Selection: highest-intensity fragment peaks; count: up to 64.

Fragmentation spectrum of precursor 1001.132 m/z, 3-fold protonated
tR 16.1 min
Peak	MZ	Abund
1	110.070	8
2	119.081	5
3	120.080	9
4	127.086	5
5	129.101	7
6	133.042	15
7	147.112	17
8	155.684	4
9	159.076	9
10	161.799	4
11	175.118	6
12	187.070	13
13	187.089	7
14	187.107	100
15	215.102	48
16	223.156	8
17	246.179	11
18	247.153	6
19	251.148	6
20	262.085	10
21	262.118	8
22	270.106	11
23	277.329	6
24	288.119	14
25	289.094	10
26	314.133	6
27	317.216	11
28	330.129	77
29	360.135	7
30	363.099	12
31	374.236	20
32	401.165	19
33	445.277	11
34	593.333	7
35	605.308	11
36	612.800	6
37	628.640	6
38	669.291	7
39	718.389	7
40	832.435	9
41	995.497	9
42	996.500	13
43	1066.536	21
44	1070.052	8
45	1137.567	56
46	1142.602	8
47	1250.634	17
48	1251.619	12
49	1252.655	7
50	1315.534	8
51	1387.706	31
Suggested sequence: DVDATC(cam)SDFNFGTALHIAAYNLC(cam)AGAVK (0.99)
Modifications: carbamidomethylation on C6 and carbamidomethylation on C23
Calculated monoisotopic mass: 3000.3746 Da
Share of listed intensity explained: 80%
Backbone bonds with an ion: 16 of 27
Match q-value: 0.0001
Neutral mass: 3000.374 Da
Order not shown by the fragments: D1-V2, T5-L15
Peak annotations:
y1	147.11
y2	246.18
y3	317.22
y4	374.24
y5	445.28
y6	605.31
y7	718.39
y8	832.44
y9	995.50
y10	1066.54
y11	1137.57
y12	1250.63
y13	1387.71
b2	215.10
b3	330.13
b4	401.17
y1-18	129.10
a2	187.11
internal-GT	159.08
internal-DA	187.07
internal-LH-28	223.16
internal-LH	251.15
internal-TC(cam)	262.09
internal-FN	262.12
internal-DAT-18	270.11
internal-DAT	288.12
internal-C(cam)AG	289.09
immonium H	110.07
immonium F	120.08
immonium C(cam)	133.04

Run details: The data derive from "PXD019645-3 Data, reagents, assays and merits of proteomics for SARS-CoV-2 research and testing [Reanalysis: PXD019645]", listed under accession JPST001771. Sample details: material: cells. The sample was digested using trypsin. The mass spectrometer was Orbitrap Fusion Lumos.